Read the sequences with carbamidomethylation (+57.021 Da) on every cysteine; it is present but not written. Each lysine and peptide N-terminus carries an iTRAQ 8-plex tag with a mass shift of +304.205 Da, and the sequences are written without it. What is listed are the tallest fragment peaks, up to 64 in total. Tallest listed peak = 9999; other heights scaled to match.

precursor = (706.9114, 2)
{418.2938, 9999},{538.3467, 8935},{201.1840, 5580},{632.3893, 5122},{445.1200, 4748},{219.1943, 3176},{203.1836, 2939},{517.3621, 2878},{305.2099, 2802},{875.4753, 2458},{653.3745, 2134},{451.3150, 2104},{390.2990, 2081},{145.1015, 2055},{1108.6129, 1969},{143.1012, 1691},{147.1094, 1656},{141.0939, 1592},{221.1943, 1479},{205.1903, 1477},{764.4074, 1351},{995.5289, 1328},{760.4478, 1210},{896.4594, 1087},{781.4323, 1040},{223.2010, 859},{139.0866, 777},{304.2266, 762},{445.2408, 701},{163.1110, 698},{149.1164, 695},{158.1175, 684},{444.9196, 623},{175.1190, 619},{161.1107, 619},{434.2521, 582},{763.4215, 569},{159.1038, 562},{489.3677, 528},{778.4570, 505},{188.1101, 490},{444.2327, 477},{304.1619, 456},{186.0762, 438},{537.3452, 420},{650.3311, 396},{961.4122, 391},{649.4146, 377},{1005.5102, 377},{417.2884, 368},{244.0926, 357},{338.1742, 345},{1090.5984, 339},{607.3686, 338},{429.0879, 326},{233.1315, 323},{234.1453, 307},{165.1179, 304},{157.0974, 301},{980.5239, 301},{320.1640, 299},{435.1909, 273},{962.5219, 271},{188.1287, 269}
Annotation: 451.3150 (y1), 538.3467 (y2), 653.3745 (y3), 781.4323 (y4), 896.4594 (y5), 517.3621 (b2), 632.3893 (b3), 760.4478 (b4), 875.4753 (b5), 763.4215 (y4-H2O), 764.4074 (y4-NH3), 489.3677 (a2), 305.2099 (intact tag)
Proposed peptide: VLDQDSK (uncertain); LVDQDSK (uncertain)

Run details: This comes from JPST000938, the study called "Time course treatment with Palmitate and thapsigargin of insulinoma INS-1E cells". Source organism: Rattus rattus. Sample conditions: material: INS-1E insulinoma cells; strain: INS-1E. Protein digestion was performed with trypsin. Spectra were acquired by HCD fragmentation; the instrument was LTQ Orbitrap Velos.